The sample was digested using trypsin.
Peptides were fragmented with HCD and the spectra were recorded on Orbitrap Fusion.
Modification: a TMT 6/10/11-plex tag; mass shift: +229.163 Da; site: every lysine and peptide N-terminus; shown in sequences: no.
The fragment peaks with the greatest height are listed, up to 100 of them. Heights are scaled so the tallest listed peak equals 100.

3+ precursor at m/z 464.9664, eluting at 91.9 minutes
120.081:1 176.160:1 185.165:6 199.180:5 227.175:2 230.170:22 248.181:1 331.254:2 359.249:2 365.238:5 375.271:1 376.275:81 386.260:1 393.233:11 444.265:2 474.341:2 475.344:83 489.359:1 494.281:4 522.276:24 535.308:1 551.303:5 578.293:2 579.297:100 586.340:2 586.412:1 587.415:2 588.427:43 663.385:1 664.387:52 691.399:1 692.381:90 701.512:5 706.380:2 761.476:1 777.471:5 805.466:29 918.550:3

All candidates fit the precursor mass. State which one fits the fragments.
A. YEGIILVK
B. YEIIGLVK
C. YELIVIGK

A - YEGIILVK. Looking at matched b and y ions, we get 10 for A, 7 for B and 3 for C.

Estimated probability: 99%
Fragment matches:
376.275: y1+
475.344: y2+
588.427: y3+
701.512: y4+
393.233: b1+
522.276: b2+
579.297: b3+
692.381: b4+
805.466: b5+
918.550: b6+
359.249: y1-NH3+
365.238: a1+
494.281: a2+
551.303: a3+
664.387: a4+
777.471: a5+
199.180: int. II-CO
227.175: int. II
230.170: whole tag